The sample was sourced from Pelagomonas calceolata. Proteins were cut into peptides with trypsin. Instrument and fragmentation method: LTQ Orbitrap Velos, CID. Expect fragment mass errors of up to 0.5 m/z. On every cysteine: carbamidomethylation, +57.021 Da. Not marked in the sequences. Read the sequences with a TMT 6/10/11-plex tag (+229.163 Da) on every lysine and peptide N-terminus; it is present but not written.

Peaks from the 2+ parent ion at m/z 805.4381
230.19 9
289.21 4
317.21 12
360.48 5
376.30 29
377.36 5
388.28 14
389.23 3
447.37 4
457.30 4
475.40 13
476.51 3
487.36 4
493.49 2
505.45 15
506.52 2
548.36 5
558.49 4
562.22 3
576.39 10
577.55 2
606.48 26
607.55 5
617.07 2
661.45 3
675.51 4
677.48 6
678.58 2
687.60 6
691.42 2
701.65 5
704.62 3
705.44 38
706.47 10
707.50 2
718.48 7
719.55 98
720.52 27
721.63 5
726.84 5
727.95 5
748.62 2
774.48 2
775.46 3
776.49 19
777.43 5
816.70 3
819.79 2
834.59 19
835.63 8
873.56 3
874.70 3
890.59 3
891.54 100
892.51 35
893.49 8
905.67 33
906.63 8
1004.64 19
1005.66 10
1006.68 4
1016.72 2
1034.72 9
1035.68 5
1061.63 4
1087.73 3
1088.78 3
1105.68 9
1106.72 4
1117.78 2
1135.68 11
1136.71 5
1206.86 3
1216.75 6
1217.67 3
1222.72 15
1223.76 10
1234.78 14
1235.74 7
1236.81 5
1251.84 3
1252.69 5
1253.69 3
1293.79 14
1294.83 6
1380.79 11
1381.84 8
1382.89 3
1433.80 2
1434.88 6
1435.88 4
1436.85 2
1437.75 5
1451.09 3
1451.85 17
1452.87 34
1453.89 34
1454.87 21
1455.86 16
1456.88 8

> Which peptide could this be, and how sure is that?
#1 SASTEADLTEK: high

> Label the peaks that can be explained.
y(1)	376.30
y(2)	505.45
y(3)	606.48
y(4)	719.55
y(5)	834.59
y(6)	905.67
y(7)	1034.72
y(8)	1135.68
y(9)	1222.72
y(10)	1293.79
b(1)	317.21
b(2)	388.28
b(3)	475.40
b(4)	576.39
b(5)	705.44
b(6)	776.49
b(7)	891.54
b(8)	1004.64
b(9)	1105.68
b(10)	1234.78
y(2)-H2O	487.36
y(7)-H2O	1016.72
y(8)-H2O	1117.78
b(3)-H2O	457.30
b(4)-H2O	558.49
b(7)-H2O	873.56
b(9)-H2O	1087.73
b(10)-H2O	1216.75
a(3)	447.37
a(4)	548.36
a(5)	677.48
y(1) iso1	377.36
b(2) iso1	389.23
b(3) iso1	476.51
y(2) iso1	506.52
b(4) iso1	577.55
y(3) iso1	607.55
b(5) iso1	706.47
y(4) iso1	720.52
b(6) iso1	777.43
y(5) iso1	835.63
b(7) iso1	892.51
y(6) iso1	906.63
b(8) iso1	1005.66
y(7) iso1	1035.68
b(9)-H2O iso1	1088.78
b(9) iso1	1106.72
y(8) iso1	1136.71
b(10)-H2O iso1	1217.67
y(9) iso1	1223.76
b(10) iso1	1235.74
y(10) iso1	1294.83

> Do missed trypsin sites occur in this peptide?
None.

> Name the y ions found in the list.
y1, y2, y3, y4, y5, y6, y7, y8, y9 and y10.